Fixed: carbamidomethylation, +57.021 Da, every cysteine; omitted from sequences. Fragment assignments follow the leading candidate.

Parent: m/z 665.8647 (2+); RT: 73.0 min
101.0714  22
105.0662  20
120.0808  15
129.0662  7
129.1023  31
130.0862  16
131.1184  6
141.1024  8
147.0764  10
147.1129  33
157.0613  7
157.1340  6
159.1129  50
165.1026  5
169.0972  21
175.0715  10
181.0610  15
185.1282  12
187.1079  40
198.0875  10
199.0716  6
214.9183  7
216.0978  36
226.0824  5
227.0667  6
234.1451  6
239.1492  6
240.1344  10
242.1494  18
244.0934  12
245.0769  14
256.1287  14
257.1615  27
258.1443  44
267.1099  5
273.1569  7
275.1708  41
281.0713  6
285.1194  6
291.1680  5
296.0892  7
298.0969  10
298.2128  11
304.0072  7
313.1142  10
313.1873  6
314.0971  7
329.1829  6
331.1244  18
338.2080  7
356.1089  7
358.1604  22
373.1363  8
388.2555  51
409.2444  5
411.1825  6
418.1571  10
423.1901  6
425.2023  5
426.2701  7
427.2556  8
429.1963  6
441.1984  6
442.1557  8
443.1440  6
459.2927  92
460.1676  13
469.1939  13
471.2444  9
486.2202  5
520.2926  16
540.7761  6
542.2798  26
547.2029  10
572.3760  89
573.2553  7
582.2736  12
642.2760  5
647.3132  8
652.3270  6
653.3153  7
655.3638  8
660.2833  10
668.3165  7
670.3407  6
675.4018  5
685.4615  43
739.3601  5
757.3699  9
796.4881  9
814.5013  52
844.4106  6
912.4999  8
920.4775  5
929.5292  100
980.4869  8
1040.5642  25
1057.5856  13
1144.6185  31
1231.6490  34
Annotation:
ion	m/z
y1	147.1129
y2	275.1708
y3	388.2555
y4	459.2927
y5	572.3760
y6	685.4615
y7	814.5013
y8	929.5292
y9	1057.5856
y10	1144.6185
y11	1231.6490
b2	187.1079
y1-H2O	129.1023
y1-NH3	130.0862
y2-H2O	257.1615
y2-NH3	258.1443
y7-H2O	796.4881
y8-NH3	912.4999
y9-NH3	1040.5642
y9-H2O(2+)	520.2926
b2-H2O	169.0972
b3-H2O	256.1287
a2	159.1129
int(SS-CO)	147.0764
int(SS-H2O)	157.0613
int(LA-CO)	157.1340
int(SS)	175.0715
int(LA)	185.1282
int(SQ-H2O)	198.0875
int(SQ)	216.0978
int(DE-H2O)	227.0667
int(LQ)	242.1494
int(QD)	244.0934
int(DE)	245.0769
int(ILA)	298.2128
int(SQD-H2O)	313.1142
int(ALQ)	313.1873
int(SQD)	331.1244
int(DEI)	358.1604
int(QDE)	373.1363
int(SSQD)	418.1571
int(LALQ)	426.2701
int(EILA)	427.2556
int(SQDE)	460.1676
int(DEIL)	471.2444
int(QDEI)	486.2202
imm Q	101.0714
Possible peptides:
  VSSQDEILALQK	almost certain, 99%
Modifications: none; Molecular formula: C57H99N15O21; Theoretical neutral mass: 1329.7140 Da; Share of listed intensity explained: 74%; Bond coverage: 11 of 11

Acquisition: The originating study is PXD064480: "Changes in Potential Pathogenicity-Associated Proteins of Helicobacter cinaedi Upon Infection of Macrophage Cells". The sample is from Helicobacter cinaedi CCUG 18818 = ATCC BAA-847. Sample conditions: strain: ATCC BAA-847. Peptides were produced with trypsin as the protease. Instrument: Q Exactive HF.